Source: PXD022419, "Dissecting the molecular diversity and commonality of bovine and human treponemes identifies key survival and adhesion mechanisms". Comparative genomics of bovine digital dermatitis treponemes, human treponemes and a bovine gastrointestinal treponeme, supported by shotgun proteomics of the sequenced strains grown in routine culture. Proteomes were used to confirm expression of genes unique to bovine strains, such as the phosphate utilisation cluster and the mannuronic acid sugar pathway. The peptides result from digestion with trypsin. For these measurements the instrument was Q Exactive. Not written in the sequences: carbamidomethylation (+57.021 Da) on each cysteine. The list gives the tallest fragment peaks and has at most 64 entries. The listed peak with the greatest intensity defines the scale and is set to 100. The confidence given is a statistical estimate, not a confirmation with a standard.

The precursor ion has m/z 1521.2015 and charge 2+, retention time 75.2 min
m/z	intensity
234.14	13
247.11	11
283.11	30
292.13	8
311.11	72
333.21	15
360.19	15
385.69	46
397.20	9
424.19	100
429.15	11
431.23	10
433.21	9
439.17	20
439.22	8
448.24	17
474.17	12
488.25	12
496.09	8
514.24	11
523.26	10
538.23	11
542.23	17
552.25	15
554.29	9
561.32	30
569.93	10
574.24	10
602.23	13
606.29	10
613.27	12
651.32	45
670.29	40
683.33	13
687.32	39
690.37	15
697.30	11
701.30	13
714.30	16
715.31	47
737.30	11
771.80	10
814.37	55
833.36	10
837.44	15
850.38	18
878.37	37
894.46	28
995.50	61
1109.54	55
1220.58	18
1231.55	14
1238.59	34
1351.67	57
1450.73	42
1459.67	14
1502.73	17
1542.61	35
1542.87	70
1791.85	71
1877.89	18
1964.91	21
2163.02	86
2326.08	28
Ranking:
  M[Oxidation]YLAGYYPTSSPEDVLENTGFELDVSK [secure, 99%]
Modifications: oxidation on M1
Calculated monoisotopic mass: 3040.3900 Da
Mass error: -0.5 ppm
Intensity explained: 61%
Backbone bonds with an ion: 18 of 26
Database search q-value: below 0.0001
Protein: CoA-transferase subunit beta (gctB, A0A0B7GUQ3)
Precursor neutral mass: 3040.388 Da
Peak annotations: 234.14 y2 | 247.11 b2-CH4SO | 283.11 a2 | 292.13 internal AGY | 311.11 b2 | 333.21 y3 | 360.19 b3-CH4SO | 424.19 b3 | 431.23 b4-CH4SO | 448.24 y4 | 488.25 b5-CH4SO | 552.25 b5 | 561.32 y5 | 651.32 b6-CH4SO | 683.33 internal PEDVLE | 687.32 a6 | 690.37 y6 | 697.30 b6-H2O | 715.31 b6 | 814.37 b7-CH4SO | 837.44 y7 | 850.38 a7 | 878.37 b7 | 894.46 y8 | 995.50 y9 | 1109.54 y10 | 1220.58 y11-H2O | 1238.59 y11 | 1351.67 y12 | 1450.73 y13 | 1791.85 y16